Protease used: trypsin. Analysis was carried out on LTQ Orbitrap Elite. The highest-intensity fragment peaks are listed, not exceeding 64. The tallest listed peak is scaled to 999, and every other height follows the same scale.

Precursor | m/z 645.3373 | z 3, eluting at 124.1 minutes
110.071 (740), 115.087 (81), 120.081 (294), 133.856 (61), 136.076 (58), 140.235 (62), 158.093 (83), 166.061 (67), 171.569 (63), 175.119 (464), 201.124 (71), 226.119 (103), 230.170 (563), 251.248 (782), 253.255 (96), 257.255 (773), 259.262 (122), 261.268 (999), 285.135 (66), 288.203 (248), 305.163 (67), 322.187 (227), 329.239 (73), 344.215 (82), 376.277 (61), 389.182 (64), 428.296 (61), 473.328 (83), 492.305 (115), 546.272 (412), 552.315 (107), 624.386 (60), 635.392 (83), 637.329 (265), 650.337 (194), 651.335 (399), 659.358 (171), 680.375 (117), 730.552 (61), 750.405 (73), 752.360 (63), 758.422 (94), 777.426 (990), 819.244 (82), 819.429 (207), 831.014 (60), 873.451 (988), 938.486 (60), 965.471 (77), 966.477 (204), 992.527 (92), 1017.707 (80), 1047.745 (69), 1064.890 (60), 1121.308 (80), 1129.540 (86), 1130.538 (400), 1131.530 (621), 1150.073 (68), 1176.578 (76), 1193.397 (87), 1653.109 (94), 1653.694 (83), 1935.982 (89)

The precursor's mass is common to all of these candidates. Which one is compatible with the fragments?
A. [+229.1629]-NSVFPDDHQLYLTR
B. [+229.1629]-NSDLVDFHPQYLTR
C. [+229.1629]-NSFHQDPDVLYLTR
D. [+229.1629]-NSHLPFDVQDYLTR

Best fit: B
Count of matched b and y ions: 3 for A, 10 for B, 3 for C and 3 for D.

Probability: 98%
Fragment matches: immonium H (110.07); immonium F (120.08); immonium Y (136.08); y1-NH3 (158.09); y1 (175.12); whole tag (230.17); b1 (344.22); int. PQY (389.18); b3 (546.27); y4 (552.32); b4 (659.36); y5 (680.38); b5 (758.42); y6 (777.43); b6 (873.45); y9 (1176.58)